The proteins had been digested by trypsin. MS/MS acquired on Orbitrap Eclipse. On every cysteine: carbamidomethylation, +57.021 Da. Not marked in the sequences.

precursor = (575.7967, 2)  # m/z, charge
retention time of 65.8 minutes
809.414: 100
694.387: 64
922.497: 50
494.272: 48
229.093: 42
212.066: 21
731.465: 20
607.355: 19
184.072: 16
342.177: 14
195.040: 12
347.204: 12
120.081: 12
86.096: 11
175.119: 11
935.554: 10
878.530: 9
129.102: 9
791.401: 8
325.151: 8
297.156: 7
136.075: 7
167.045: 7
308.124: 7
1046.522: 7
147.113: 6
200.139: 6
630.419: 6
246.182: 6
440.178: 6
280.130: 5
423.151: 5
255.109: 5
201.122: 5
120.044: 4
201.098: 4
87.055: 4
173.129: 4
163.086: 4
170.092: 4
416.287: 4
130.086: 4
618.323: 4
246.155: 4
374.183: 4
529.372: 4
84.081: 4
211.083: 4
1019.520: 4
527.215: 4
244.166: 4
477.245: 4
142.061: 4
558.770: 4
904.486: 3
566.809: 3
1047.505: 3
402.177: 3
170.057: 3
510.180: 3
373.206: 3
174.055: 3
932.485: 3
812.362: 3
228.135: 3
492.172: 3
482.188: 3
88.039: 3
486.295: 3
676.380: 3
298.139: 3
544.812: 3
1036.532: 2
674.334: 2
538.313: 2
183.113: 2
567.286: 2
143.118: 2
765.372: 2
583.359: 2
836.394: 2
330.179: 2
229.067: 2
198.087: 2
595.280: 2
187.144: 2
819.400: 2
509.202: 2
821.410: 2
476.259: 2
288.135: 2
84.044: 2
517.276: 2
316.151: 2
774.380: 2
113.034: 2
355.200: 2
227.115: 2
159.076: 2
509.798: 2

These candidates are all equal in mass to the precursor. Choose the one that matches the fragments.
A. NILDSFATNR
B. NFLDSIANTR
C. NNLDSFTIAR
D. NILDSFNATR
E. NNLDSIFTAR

Answer: E
The matched b and y ions number 3 for A, 2 for B, 9 for C, 4 for D and 11 for E.

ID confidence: 0.99
Interpreted peaks: 86.096 [immonium L/I]; 87.055 [a1]; 88.039 [immonium D]; 120.081 [immonium F]; 173.129 [int(SI-28)]; 175.119 [y1]; 183.113 [int(SI-18)]; 200.139 [int(NL-28)]; 201.098 [a2]; 201.122 [int(SI)]; 211.083 [b2-18]; 212.066 [b2-17]; 228.135 [int(NL)]; 229.093 [b2]; 246.155 [y2]; 298.139 [int(LDS-18)]; 316.151 [int(LDS)]; 325.151 [b3-17]; 330.179 [y3-17]; 342.177 [b3]; 347.204 [y3]; 440.178 [b4-17]; 476.259 [y4-18]; 477.245 [y4-17]; 494.272 [y4]; 527.215 [b5-17]; 567.286 [prec-17^2]; 607.355 [y5]; 676.380 [y6-18]; 694.387 [y6]; 791.401 [y7-18]; 809.414 [y7]; 904.486 [y8-18]; 922.497 [y8]; 1019.520 [y9-17]; 1036.532 [y9]